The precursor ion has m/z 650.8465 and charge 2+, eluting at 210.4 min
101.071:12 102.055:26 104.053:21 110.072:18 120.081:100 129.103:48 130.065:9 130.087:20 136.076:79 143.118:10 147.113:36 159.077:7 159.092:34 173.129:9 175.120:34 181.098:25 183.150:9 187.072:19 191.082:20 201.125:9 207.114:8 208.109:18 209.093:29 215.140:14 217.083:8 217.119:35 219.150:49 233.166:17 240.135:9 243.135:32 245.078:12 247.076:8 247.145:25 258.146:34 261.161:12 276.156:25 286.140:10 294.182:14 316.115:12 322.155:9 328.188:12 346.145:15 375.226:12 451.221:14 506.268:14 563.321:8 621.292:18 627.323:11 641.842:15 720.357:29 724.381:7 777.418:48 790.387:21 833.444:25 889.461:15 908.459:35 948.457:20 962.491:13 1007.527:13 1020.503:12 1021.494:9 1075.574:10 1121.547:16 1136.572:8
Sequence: QPLELVDMVEK
Probability correct: 99%
Mods: none | Elemental formula: C57H97N13O19S | Theoretical neutral mass: 1299.6744 Da | Mass error: +3.1 ppm | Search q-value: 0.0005
What each peak is: 101.071 = a1+ | 102.055 = E immonium | 104.053 = M immonium | 129.103 = y1-H2O+ | 130.087 = y1-NH3+ | 147.113 = y1+ | 208.109 = b2-H2O+ | 209.093 = b2-NH3+ | 258.146 = y2-H2O+ | 276.156 = y2+ | 328.188 = internal LVD | 346.145 = internal VDM | 375.226 = y3+ | 451.221 = b4-NH3+ | 506.268 = y4+ | 563.321 = b5-H2O+ | 621.292 = y5+ | 641.842 = prec-H2O++ | 720.357 = y6+ | 777.418 = b7-H2O+ | 833.444 = y7+ | 908.459 = b8-H2O+ | 962.491 = y8+ | 1007.527 = b9-H2O+ | 1075.574 = y9+ | 1136.572 = b10-H2O+

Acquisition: Experimental condition: organism: human gut metagenome; material: feces; clinical group: healthy. Cleaved with trypsin. Fragment spectra were generated by HCD and measured on orbitrap.